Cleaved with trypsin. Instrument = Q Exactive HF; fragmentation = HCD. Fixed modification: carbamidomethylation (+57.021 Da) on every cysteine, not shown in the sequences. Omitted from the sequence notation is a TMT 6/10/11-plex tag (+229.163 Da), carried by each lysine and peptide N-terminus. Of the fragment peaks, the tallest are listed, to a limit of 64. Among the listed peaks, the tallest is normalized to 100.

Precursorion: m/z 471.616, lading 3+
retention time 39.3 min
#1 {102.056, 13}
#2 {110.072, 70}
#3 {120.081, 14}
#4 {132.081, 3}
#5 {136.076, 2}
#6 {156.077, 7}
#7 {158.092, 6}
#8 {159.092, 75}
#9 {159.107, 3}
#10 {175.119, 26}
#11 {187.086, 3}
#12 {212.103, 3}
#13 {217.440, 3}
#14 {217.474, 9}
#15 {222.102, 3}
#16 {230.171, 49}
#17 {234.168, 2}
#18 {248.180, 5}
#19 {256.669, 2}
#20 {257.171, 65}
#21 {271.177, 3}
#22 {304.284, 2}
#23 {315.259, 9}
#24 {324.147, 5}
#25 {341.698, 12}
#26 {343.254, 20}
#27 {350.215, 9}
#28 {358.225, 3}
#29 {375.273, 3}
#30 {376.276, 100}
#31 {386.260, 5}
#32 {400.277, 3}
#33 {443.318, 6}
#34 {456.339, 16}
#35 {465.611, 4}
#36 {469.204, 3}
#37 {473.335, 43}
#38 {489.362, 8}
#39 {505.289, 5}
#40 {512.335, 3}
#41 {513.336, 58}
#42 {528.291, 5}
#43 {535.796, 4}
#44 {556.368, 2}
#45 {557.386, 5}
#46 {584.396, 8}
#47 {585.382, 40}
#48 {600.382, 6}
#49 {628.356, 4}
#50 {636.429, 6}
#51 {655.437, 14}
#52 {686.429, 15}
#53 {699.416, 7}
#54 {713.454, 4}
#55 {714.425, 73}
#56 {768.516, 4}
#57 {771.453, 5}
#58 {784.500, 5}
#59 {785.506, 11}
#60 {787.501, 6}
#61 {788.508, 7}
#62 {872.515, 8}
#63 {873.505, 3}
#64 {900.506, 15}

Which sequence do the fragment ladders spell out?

For the precursor at m/z 471.616 in charge state 3+, the neutral mass is 1411.826 Da.

y ions, from the C-terminus, starting at water plus a proton (19.018):
y1 376.276: +357.258 = K(+229.16)
y2 513.336: +137.060 = H
y3 699.416: +186.080 = W
How far from the last y ion to MH+? 713.42 = an open gap

b series, N-terminal end first, starting from the mass of a proton (1.007):
b1 343.254: +342.247 = L/I with the terminal +229.16
b2 456.339: +113.085 = L/I
b3 585.382: +129.043 = E
b4 714.425: +129.043 = E
b5 900.506: +186.081 = W
Whole peptide (MH+, less water) minus the last b ion: 494.32 = a gap (could be H + K(+229.16), in either order)

Peptide matched to the spectrum: ILEEWHK, computed mass 1411.823 Da. The mass differences alone cannot distinguish L from I.

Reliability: secure, 99%
Fragment ions: 376.276 (y1), 159.092 (Imm-W), 714.425 (b4), 110.072 (Imm-H), 257.171 (y2++), 513.336 (y2), 230.171 (whole tag), 585.382 (b3), 343.254 (b1), 456.339 (b2), 900.506 (b5), 686.429 (a4), 102.056 (Imm-E), 341.698 (y3-NH3++), 315.259 (a1), 350.215 (y3++), 872.515 (a5), 699.416 (y3), 324.147 (WH internal), 557.386 (a3), 465.611 (prec-H2O+++), 535.796 (y6++)